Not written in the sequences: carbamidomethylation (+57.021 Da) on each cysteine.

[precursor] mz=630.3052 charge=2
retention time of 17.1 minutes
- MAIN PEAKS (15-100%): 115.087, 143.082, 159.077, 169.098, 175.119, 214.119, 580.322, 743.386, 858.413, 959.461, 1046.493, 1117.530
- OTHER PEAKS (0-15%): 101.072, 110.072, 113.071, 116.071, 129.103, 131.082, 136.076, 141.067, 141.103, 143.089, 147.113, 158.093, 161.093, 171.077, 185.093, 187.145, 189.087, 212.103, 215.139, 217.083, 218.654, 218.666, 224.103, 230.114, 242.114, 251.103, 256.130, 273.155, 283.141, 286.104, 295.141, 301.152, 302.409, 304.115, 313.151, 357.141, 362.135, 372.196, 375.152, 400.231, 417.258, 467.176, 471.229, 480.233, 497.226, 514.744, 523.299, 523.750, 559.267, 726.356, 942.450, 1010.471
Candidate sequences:
1. AAASTDYYK[+114.0429]R	0.99
PTMs: a diglycine remnant of ubiquitin on K9; Molecular formula: C54H82N16O19; Calculated monoisotopic mass: 1258.5942 Da; Precursor error: +1.3 ppm; Explained intensity: 81%; Bonds covered: 8 of 9; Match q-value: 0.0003; Neutral mass: 1258.596 Da
Peak identities: 115.087 is a(2); 131.082 is AS-CO internal; 136.076 is immonium Y; 141.067 is AS-H2O internal; 143.082 is b(2); 158.093 is y(1)-NH3; 159.077 is AS internal; 161.093 is ST-CO internal; 171.077 is ST-H2O internal; 175.119 is y(1); 189.087 is ST internal; 212.103 is AAS-H2O internal; 214.119 is b(3); 217.083 is TD internal; 230.114 is AAS internal; 273.155 is a(4); 283.141 is b(4)-H2O; 286.104 is STD-H2O internal; 301.152 is b(4); 304.115 is STD internal; 375.152 is ASTD internal; 400.231 is y(2)-NH3; 417.258 is y(2); 467.176 is STDY internal; 471.229 is y(6)-H2O^2; 480.233 is y(6)^2; 514.744 is y(7)-H2O^2; 523.750 is y(7)^2; 559.267 is y(8)^2; 580.322 is y(3); 726.356 is y(4)-NH3; 743.386 is y(4); 858.413 is y(5); 959.461 is y(6); 1046.493 is y(7); 1117.530 is y(8)

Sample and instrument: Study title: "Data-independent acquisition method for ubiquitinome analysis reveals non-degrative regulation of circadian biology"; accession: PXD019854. The sample was sourced from Homo sapiens. Sample conditions: strain: U2OS; material: cells; treatment: MG132 (proteasome inhibitor); dose: 10 µM; time: 4 h; medium: DMEM with 10% fetal bovine serum; extract: diGly (K-ε-GG) antibody enrichment; fraction: pool P2. The proteins had been digested by trypsin. Mass spectrometer: Q Exactive. Fragmentation method: HCD.